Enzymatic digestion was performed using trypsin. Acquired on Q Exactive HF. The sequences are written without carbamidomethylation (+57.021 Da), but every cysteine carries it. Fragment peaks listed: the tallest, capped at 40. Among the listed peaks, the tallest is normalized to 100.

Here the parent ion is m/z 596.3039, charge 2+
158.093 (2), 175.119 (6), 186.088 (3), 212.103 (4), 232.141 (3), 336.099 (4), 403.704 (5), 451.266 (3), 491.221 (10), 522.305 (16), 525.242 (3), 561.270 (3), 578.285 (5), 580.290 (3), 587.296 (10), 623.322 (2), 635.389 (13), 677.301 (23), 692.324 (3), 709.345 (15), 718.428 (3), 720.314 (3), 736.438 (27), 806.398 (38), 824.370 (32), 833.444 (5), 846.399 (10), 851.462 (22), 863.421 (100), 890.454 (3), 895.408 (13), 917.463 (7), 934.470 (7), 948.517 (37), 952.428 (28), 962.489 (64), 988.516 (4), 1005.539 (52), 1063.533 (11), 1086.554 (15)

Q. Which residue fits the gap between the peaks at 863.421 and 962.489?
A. The spacing comes out at 99.068. That corresponds to valine (V), residue mass 99.068.

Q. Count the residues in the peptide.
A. 10 residues in total.

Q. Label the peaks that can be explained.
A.
- 175.119: y(1)
- 709.345: y(5)
- 806.398: y(6)
- 403.704: y(6)^2+
- 863.421: y(7)
- 962.489: y(8)
- 1063.533: y(9)
- 158.093: y(1)-NH3
- 692.324: y(5)-NH3
- 846.399: y(7)-NH3
- 212.103: b(2)-H2O
- 587.296: prec-H2O^2+

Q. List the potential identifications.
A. QTVGPNCFIR, probability 0.99
Apparently also in the isolation window: NAGPDTIALYR [z=2] - b(2) 186.088, y(3) 451.266, y(4) 522.305, y(5) 635.389, y(6) 736.438, y(7) 851.462, y(8) 948.517, y(9) 1005.539